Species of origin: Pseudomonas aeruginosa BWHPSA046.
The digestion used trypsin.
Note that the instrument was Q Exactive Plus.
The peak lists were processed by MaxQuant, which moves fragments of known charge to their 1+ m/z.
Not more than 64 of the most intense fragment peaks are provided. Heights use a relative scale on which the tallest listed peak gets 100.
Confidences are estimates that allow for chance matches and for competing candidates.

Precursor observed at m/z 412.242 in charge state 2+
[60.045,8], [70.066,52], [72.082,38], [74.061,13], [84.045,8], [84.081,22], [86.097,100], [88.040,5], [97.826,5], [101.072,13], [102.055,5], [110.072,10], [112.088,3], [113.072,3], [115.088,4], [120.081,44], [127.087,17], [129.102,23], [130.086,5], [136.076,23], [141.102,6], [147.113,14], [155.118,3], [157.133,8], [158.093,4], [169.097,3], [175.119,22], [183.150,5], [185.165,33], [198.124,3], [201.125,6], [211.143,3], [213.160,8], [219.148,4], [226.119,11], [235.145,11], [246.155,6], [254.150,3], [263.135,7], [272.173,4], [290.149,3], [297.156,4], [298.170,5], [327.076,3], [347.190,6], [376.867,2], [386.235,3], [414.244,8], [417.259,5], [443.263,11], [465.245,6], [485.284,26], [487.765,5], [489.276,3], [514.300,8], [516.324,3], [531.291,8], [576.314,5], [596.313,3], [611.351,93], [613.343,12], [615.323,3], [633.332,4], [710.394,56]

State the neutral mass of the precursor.
The expression (m/z − 1.00728) × 2 evaluates to 822.469 Da.

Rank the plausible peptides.
LPQAAAPR, 0.99

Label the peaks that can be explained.
175.119: y1 +R; 272.173: y2 +P; 414.244: y4 +AA; 485.284: y5 +A; 613.343: y6 +Q; 710.394: y7 +P; 211.143: b2 +LP; 158.093: y1-NH3; 596.313: y6-NH3; 347.190: y7-NH3(2+); 183.150: a2; 297.156: internal PQA; 70.066: Imm-P; 84.045: Imm-Q-NH3; 86.097: Imm-L/I; 101.072: Imm-Q; 112.088: Imm-R-NH3

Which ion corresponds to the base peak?
m/z 86.097 corresponds to Imm-L/I, i.e. the immonium ion of leucine or isoleucine.

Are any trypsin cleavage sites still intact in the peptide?
No missed cleavages.